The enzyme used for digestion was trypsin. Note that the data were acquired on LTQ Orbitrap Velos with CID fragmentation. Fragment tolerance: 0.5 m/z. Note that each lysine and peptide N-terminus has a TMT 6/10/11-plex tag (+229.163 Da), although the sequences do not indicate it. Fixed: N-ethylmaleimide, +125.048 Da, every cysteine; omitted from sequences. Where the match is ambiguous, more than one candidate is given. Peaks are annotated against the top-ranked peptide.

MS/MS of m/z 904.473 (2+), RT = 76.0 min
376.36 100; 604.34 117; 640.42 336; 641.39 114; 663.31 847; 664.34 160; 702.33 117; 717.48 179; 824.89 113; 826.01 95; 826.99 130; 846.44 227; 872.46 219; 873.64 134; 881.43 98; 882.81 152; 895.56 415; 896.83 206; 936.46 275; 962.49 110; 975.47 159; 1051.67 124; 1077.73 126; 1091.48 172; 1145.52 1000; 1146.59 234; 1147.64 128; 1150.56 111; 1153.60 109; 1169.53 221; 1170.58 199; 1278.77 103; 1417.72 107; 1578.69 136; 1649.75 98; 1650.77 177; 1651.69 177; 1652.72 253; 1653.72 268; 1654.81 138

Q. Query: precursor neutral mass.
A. M = (m/z − 1.00728) × 2 = 1806.931 Da.

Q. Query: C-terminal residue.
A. Lysine, K.

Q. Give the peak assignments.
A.
ion	m/z
y1	376.36
y2	604.34
b4	663.31
b4 iso1	664.34
b5-H2O	702.33
y3	717.48
y4	846.44
prec-H2O 2+	895.56
b7	962.49
y5	975.47
b8	1091.48
y7	1145.52
y7 iso1	1146.59

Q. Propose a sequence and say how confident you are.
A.
* GFNDGLEELCK, confident

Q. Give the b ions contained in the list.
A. b4, b7 and b8.

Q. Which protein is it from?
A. Exocyst complex component 7 (Exoc7, O35250), residues 620 to 630 (not unique: other genes encoding it, 1).